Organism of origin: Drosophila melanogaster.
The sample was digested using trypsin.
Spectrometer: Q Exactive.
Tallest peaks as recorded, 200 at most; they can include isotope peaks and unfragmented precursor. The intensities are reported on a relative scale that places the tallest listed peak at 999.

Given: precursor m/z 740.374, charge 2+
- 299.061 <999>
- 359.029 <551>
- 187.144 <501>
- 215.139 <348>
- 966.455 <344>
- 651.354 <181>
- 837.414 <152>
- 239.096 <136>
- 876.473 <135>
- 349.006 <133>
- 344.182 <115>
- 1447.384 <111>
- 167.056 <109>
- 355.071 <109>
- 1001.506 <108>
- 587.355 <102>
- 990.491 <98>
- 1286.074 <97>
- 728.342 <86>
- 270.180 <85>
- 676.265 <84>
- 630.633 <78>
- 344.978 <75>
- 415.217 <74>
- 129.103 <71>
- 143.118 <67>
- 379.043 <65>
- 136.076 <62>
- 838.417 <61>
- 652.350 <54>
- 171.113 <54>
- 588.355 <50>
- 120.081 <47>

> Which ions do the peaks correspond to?
F immonium (120.081) | y1-H2O (129.103) | a2 (187.144) | b2 (215.139) | b3 (344.182) | b4 (415.217) | y5-CH4SO (587.355) | y5-CH4SO 13C (588.355) | y5 (651.354) | y7 (837.414) | y7 13C (838.417) | y8 (966.455)

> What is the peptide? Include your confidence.
TLEAVEGEPFM[Oxidation]LK 99%

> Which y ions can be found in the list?
y5, y7 and y8.

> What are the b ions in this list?
b2, b3 and b4.

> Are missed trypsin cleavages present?
No missed cleavages.